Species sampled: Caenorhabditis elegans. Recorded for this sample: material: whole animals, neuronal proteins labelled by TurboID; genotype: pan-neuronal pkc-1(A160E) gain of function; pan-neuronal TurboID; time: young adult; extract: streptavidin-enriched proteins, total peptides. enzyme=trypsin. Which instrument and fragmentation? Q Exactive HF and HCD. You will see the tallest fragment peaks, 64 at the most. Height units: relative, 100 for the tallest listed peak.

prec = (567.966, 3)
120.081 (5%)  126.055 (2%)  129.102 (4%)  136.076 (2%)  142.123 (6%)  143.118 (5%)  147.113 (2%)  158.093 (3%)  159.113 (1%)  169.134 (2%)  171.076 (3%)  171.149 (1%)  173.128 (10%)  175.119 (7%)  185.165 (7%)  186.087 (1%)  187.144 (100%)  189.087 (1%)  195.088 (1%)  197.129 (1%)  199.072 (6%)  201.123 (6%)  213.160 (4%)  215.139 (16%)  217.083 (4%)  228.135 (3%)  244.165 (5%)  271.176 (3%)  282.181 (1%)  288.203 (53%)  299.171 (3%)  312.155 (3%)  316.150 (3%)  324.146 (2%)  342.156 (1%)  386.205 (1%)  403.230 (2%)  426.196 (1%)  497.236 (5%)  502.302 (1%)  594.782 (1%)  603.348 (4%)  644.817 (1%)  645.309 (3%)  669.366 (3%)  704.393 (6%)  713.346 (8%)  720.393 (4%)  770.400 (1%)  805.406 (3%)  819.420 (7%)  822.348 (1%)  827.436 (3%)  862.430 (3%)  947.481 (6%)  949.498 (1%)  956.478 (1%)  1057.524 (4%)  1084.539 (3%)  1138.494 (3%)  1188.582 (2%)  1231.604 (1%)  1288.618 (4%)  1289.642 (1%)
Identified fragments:
mz,ion
147.11,y1
669.37,y6
827.44,y8
956.48,y9
1057.52,y10
594.78,y11++
215.14,b2
129.10,y1-H2O
197.13,b2-H2O
187.14,a2
Shortlist: {"TLLSVMTEGTPRPDGK": 0.99}
PTMs: none
Molecular formula: C72H124N20O25S
Monoisotopic mass: 1700.8767 Da
Intensity explained: 37%
Species: Caenorhabditis elegans
Precursor neutral mass: 1700.876 Da
Residues the ladder does not order: T1-L2, L3-V5, G9-T10, P11-G15
Further peaks fit a co-eluting peptide: TIESLNALHGFHQDTTVDLR (4+), giving y1 175.12, y2 288.20, y3 403.23, y5 603.35, y6 704.39, y7 819.42, y8 947.48, y9 1084.54, y10 1231.60, y11 1288.62